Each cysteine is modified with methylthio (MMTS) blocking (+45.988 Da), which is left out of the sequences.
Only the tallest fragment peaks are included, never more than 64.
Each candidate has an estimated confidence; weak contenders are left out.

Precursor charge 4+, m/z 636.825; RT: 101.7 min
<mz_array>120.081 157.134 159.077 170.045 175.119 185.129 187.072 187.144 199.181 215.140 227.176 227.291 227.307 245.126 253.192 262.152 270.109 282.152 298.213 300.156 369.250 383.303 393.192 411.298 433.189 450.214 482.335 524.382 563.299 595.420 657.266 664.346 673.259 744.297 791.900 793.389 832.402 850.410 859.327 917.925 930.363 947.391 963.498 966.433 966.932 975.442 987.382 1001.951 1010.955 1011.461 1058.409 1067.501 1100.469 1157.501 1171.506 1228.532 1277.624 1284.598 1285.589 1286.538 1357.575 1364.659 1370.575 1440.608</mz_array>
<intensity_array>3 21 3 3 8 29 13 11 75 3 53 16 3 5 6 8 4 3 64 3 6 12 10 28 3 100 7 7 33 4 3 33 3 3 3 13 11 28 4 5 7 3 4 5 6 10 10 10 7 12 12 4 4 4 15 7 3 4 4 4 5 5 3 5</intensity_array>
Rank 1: LIALLAN[Deamidated]GEFHSGEQLGETLGMSR, 98%
Chemical formula: C110H178N30O37S
Theoretical neutral mass: 2543.2690 Da
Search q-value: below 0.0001
Protein match: Bifunctional ligase/repressor BirA (birA, P06709)
Residues: 10-33
Observed mass: 2543.271 Da
Assigned peaks:
| m/z | ion |
|---|---|
| 450.214 | y4 |
| 199.181 | a2 |
| 298.213 | b3 |
| 227.176 | b2 |
| 664.346 | y6 |
| 563.299 | y5 |
| 185.129 | internal-IA |
| 850.410 | y8 |
| 411.298 | b4 |
| 157.134 | internal-IA-CO |
| 793.389 | y7 |
| 187.072 | internal-AN[Deamidated] |
| 1011.461 | y19 2+ 13C |
| 383.303 | a4 |
| 187.144 | internal-TL-CO |
| 832.402 | y8-H2O |
| 975.442 | y18 2+ |
| 1001.951 | y19-H2O 2+ |
| 393.192 | y3 |
| 175.119 | y1 |
| 262.152 | y2 |
| 524.382 | b5 |
| 1010.955 | y19 2+ |
| 369.250 | internal-ALLA |
| 966.932 | y18-NH3 2+ |
| 917.925 | y17 2+ |
| 1364.659 | y13 |
| 245.126 | y2-NH3 |
| 966.433 | y18-H2O 2+ |
| 1067.501 | y20 2+ |
| 963.498 | y9 |
| 595.420 | b6 |
| 300.156 | internal-LAN[Deamidated] |
| 159.077 | internal-AN[Deamidated]-CO |
| 120.081 | Imm-F |
| 215.140 | internal-TL |
| 433.189 | y4-NH3 |
| 1277.624 | y12 |
| 282.152 | y5 2+ |

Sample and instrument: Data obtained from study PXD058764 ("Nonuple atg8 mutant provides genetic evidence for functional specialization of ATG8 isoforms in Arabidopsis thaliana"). Taxonomy: Arabidopsis thaliana. Conditions of this sample: strain: Col-0; material: seedlings, 7-day-old; extract: streptavidin pull-down of biotinylated proteins, on-bead trypsin digest. Proteins were digested with trypsin. Instrument and fragmentation method: Orbitrap Exploris 480, HCD.